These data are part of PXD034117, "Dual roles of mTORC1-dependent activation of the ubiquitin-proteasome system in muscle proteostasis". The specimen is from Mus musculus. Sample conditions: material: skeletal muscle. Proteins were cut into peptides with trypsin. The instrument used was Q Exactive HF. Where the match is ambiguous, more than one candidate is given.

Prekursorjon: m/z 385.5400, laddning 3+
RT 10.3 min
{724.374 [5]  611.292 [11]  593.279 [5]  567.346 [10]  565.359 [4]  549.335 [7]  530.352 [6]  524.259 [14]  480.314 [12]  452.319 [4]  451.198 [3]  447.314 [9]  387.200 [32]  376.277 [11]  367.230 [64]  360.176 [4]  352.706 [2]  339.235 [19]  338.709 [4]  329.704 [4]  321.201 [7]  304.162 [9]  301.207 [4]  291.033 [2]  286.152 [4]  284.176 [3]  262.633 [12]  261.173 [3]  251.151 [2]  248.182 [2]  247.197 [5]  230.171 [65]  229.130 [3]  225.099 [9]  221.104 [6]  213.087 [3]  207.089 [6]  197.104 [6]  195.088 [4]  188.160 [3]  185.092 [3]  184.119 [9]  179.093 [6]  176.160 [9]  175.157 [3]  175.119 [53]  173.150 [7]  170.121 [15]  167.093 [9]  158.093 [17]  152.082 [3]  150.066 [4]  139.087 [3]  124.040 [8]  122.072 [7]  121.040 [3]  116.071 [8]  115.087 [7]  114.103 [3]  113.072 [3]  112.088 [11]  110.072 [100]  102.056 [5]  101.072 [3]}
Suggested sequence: (tmt)-HLSHM(ox)ER (probable)
Modifications: a TMT 6/10/11-plex tag on the N-terminus and oxidation on M5; Chemical formula: C45[13C]4H80N15[15N]O14S; Monoisotopic mass: 1153.5865 Da; Mass error: +10.1 ppm; Share of listed intensity explained: 70%; Bonds covered: 6 of 6; Order not shown by the fragments: none
Fragment matches: 175.119: y1 +R, 304.162: y2 +E, 451.198: y3 +M(ox), 367.230: b1 +(tmt)-H, 184.119: b1++, 480.314: b2 +L, 567.346: b3 +S, 284.176: b3++, 352.706: b4++ +H, 158.093: y1-NH3, 286.152: y2-H2O, 387.200: y3-CH4SO, 524.259: y4-CH4SO, 611.292: y5-CH4SO, 724.374: y6-CH4SO, 549.335: b3-H2O, 339.235: a1, 452.319: a2, 197.104: int. SH-CO, 207.089: int. SH-H2O, 225.099: int. SH, 102.056: imm E, 110.072: imm H, 112.088: imm R-NH3, 230.171: cleaved tag